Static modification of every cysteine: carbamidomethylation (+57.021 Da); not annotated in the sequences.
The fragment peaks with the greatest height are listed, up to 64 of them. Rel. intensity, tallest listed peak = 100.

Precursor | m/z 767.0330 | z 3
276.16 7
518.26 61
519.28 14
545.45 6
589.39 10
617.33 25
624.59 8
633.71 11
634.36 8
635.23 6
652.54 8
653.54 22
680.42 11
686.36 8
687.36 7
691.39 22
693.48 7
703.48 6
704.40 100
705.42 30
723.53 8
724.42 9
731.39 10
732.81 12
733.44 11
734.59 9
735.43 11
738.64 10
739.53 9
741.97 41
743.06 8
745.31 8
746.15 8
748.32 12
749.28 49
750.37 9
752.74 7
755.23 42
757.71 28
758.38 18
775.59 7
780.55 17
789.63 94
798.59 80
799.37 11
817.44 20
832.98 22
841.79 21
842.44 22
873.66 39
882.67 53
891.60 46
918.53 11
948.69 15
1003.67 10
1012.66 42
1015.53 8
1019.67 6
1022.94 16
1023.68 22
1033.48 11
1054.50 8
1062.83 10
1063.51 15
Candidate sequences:
#1 HVPDLESGSESGADTISVNQTR	99%
Modifications: none | Molecular formula: C93H151N29O39 | Monoisotopic mass: 2298.0724 Da | Precursor mass error: +2.1 ppm | Share of listed intensity explained: 48% | Bonds covered: 8 of 21 | Observed mass: 2298.077 Da
What each peak is:
276.16 7 y2
518.26 61 y4
519.28 14 y4 13C
545.45 6 none
589.39 10 b12-18(2+)
617.33 25 y5
624.59 8 none
633.71 11 b13(2+)
634.36 8 none
635.23 6 none
652.54 8 none
653.54 22 none
680.42 11 none
686.36 8 y6-18
687.36 7 none
691.39 22 b6 or b14(2+)
693.48 7 none
703.48 6 none
704.40 100 y6
705.42 30 y6 13C
723.53 8 none
724.42 9 none
731.39 10 none
732.81 12 y14(2+) or b15-18(2+)
733.44 11 none
734.59 9 none
735.43 11 none
738.64 10 none
739.53 9 none
741.97 41 b15(2+)
743.06 8 none
745.31 8 none
746.15 8 none
748.32 12 none
749.28 49 none
750.37 9 none
752.74 7 none
755.23 42 none
757.71 28 none
758.38 18 none
775.59 7 none
780.55 17 none
789.63 94 none
798.59 80 b16(2+)
799.37 11 none
817.44 20 y7
832.98 22 b17-18(2+)
841.79 21 b17(2+)
842.44 22 none
873.66 39 none
882.67 53 none
891.60 46 b18(2+)
918.53 11 y8
948.69 15 b19(2+)
1003.67 10 b20-18(2+)
1012.66 42 b20(2+)
1015.53 8 y9-18
1019.67 6 none
1022.94 16 none
1023.68 22 none
1033.48 11 y9
1054.50 8 none
1062.83 10 none
1063.51 15 none

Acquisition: Run on Orbitrap Fusion ETD, fragmented with CID. Fragments were measured at unit resolution, so match them within 0.5 m/z. These are synthetic peptides, not a digest.